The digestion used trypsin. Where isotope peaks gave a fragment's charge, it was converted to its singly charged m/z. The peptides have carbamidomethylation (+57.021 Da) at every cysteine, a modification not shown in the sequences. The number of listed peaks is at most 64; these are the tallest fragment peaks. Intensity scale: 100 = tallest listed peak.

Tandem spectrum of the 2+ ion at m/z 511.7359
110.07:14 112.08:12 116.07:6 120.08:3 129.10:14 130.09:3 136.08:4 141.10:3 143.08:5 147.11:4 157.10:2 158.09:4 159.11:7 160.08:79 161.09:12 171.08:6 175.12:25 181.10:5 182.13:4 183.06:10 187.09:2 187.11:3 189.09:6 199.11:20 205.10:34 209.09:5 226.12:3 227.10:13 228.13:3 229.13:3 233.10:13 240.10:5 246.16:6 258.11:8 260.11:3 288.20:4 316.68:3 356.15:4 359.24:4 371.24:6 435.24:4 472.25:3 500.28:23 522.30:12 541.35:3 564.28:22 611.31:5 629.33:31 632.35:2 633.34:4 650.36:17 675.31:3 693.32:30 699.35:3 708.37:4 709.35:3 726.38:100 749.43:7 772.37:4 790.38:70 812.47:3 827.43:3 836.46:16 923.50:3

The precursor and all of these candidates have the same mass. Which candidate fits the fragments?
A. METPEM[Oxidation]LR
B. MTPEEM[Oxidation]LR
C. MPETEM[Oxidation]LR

The peptide is MTPEEM[Oxidation]LR (B). Series b and y, matched ions: 4 for A, 7 for B and 4 for C.

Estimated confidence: 0.99
Annotation: y6-CH4SO (726.38); y6 (790.38); a2 (205.10); y5-CH4SO (629.33); y5 (693.32); y1 (175.12); y4-CH4SO (500.28); y4 (564.28); b2 (233.10); y3-CH4SO (371.24); y6-H2O (772.37); y1-NH3 (158.09); y3 (435.24); y2 (288.20); PEE internal (356.15); y7-CH4SO (827.43); y5-H2O (675.31)